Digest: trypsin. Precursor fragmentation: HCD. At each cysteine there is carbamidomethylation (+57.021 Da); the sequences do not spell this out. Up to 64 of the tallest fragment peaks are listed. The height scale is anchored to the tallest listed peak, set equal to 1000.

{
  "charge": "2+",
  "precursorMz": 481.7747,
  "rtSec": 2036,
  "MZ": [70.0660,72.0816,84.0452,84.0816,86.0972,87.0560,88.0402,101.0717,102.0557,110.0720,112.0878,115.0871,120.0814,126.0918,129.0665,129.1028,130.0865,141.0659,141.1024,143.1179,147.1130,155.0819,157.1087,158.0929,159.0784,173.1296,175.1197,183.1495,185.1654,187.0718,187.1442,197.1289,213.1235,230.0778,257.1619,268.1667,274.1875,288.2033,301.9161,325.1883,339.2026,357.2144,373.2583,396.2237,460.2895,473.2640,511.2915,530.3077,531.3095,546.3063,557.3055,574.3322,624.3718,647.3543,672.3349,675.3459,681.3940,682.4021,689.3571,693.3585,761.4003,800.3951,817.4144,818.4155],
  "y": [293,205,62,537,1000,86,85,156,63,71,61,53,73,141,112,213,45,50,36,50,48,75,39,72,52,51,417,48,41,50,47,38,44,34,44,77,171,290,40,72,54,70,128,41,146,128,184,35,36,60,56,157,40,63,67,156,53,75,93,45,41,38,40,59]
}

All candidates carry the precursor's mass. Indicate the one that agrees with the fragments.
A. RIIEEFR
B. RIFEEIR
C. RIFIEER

Answer B: RIFEEIR. For the b and y ions, the match counts are 2 for A, 5 for B and 2 for C.

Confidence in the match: 0.95
Annotation: y(1) 175.1197, y(2) 288.2033, y(5) 693.3585, b(4) 546.3063, b(5) 675.3459, y(1)-18 157.1087, y(1)-17 158.0929, a(5) 647.3543, prec-17(2+) 473.2640, immonium E-18 84.0452, immonium L/I 86.0972, immonium E 102.0557, immonium R-17 112.0878, immonium F 120.0814